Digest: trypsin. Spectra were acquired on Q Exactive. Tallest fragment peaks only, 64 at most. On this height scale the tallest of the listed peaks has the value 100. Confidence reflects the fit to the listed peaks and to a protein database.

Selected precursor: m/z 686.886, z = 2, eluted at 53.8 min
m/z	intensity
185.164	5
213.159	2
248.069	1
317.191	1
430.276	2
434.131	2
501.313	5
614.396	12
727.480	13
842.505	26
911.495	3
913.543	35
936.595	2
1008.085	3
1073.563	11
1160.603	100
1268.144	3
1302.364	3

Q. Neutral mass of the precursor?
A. Applying (m/z − 1.00728) × 2 yields 1371.757 Da.

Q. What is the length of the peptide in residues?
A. Peptide length = 13 residues.

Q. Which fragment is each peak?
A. 317.191 (y3); 430.276 (y4); 501.313 (y5); 614.396 (y6); 727.480 (y7); 842.505 (y8); 913.543 (y9); 1073.563 (y10); 1160.603 (y11); 213.159 (b2); 185.164 (a2); 248.069 (int SC(cam)); 434.131 (int SC(cam)AD)

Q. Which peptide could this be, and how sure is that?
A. VISC(cam)ADILALAAR - 99%